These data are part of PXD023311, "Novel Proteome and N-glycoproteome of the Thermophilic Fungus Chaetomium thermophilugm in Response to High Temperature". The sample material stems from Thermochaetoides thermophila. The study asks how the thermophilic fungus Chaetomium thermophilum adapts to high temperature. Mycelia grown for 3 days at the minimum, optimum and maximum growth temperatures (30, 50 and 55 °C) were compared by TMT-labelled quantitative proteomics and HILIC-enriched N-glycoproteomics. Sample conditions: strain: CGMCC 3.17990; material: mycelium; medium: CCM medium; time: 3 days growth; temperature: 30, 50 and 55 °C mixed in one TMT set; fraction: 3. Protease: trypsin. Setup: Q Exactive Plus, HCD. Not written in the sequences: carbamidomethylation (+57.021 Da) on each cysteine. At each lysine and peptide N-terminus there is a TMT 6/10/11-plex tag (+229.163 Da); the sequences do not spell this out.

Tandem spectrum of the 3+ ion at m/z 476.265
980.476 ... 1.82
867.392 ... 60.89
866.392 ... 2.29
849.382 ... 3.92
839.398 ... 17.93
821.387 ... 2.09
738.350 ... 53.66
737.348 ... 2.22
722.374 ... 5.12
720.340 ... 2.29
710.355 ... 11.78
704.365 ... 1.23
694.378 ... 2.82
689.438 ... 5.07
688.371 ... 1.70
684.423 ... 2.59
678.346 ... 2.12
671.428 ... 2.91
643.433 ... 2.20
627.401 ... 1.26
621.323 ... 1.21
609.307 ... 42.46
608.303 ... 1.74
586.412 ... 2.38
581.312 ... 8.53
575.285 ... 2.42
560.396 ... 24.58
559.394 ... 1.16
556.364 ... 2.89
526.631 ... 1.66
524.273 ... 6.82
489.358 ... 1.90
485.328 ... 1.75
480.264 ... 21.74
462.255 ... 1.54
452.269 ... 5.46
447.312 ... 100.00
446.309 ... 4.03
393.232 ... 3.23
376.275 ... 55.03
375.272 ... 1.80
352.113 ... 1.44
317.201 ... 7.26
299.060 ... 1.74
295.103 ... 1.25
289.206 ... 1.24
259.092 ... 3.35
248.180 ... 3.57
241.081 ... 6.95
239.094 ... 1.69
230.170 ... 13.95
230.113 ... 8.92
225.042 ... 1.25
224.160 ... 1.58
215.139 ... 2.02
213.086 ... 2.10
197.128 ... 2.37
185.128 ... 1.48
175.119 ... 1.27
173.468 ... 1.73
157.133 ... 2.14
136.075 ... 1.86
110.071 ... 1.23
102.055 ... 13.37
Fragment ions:
376.275  y1
447.312  y2
224.160  y2^2
560.396  y3
689.438  y4
317.201  b1
480.264  b2
609.307  b3
738.350  b4
867.392  b5
980.476  b6
671.428  y4-H2O
462.255  b2-H2O
720.340  b4-H2O
849.382  b5-H2O
289.206  a1
452.269  a2
581.312  a3
710.355  a4
839.398  a5
157.133  internal LA-CO
185.128  internal LA
241.081  internal EE-H2O
259.092  internal EE
102.055  immonium E
136.075  immonium Y
230.170  tag ion
Candidate: SYEEELAK [99%]
Modified residues: only the fixed ones | Chemical formula: C58[13C]8H105N11[15N]2O21 | Theoretical neutral mass: 1425.7757 Da | Bond coverage: 7 of 7 | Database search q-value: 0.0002 | Protein's organism: Escherichia coli | Order not fixed by the main ion series: none
Another precursor seems to contribute: AIAAAGPGPIK/3 at m/z 475.30, with b3 485.328, y2 489.358, b4 556.364, y3 586.412, b5 627.401, y4 643.433, b6 684.423